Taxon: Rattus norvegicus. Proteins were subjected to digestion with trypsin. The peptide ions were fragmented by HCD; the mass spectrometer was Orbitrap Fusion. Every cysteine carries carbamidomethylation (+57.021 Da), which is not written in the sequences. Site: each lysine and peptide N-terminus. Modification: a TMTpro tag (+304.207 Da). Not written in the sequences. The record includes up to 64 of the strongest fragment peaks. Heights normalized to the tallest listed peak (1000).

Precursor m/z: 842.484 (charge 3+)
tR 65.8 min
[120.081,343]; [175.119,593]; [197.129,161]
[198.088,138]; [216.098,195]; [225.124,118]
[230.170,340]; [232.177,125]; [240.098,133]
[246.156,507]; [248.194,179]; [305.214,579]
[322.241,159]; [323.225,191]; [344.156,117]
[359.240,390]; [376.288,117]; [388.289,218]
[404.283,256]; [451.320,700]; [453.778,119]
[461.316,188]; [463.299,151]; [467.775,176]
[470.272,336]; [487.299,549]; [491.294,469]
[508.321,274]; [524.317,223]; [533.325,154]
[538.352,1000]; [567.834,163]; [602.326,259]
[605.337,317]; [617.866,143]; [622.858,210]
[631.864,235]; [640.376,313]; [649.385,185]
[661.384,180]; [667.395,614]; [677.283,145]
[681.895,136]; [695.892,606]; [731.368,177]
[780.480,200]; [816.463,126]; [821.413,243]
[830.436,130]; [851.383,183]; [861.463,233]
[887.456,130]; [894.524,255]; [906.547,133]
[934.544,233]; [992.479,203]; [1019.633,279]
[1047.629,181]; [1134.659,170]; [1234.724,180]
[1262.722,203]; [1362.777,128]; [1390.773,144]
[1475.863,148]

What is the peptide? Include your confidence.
{"RPSAAFISQQLQNLESK": "very high, 99%"}

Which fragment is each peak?
y1 451.320, y2 538.352, y3 667.395, y4 780.480, y5 894.524, b1 461.316, b6 934.544, b6++ 467.775, b7 1047.629, b7++ 524.317, b8 1134.659, b8++ 567.834, b9 1262.722, b9++ 631.864, b10 1390.773, b10++ 695.892, b12++ 816.463, y3-H2O 649.385, b9-H2O++ 622.858, a6 906.547, a7 1019.633, a9 1234.724, a10 1362.777, int SQQ 344.156, Imm-F 120.081, intact tag 305.214

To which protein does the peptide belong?
Adhesion G-protein coupled receptor G1 (Adgrg1, Q8K3V3), residues 199 to 215; number of other genes with the same peptide: 1.

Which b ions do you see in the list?
b1, b6, b7, b8, b9, b10 and b12.

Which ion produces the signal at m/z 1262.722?
Ion b9 is the peak at m/z 1262.722: the first 9 residues (RPSAAFISQ), charge 1+.